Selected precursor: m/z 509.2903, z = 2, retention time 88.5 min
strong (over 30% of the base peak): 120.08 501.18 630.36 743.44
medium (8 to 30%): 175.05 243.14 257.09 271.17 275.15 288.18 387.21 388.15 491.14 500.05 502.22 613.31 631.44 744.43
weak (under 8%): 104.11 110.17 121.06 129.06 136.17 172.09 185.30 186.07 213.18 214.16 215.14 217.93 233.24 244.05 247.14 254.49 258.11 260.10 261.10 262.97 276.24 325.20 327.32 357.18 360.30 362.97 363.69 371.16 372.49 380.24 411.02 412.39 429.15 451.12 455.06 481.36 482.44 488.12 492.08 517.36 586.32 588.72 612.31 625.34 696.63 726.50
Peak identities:
| m/z | ion |
|---|---|
| 260.10 | y(2) +IK |
| 501.18 | y(4) +LK |
| 630.36 | y(5) +E |
| 743.44 | y(6) +L |
| 275.15 | b(2) +NC(cam) |
| 129.06 | y(1)-H2O |
| 243.14 | y(2)-NH3 |
| 257.09 | b(2)-H2O |
| 247.14 | a(2) |
| 613.31 | b(5)-NH3 or y(5)-NH3 |
| 502.22 | y(4) M+1 |
| 631.44 | y(5) M+1 |
| 744.43 | y(6) M+1 |
Assignment: NC(cam)LELKIK (confidence 95%)
Calculated mass: 1016.5689 Da; Precursor mass error: -2.8 ppm; Intensity explained: 49%; Cleavages seen: 4 of 7; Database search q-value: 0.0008; Protein: Ankyrin repeat domain-containing protein 12 (ANKRD12, Q6UB98); Protein positions: 1114-1121; Taxon: Homo sapiens; Observed mass: 1016.566 Da

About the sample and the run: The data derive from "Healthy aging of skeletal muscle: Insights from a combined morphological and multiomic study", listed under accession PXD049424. Sampled organism(s): Homo sapiens. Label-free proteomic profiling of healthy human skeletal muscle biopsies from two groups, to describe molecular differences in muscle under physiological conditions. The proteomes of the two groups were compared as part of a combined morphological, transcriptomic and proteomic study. The sample: material: skeletal muscle biopsy; clinical group: healthy (no neuromuscular disorder); extract: whole tissue protein lysate, tryptic digest. The peptides result from digestion with trypsin. The measurements used Orbitrap Fusion Lumos as the mass spectrometer and HCD for fragmentation. Low-resolution MS/MS; allow 0.5 m/z on fragment masses.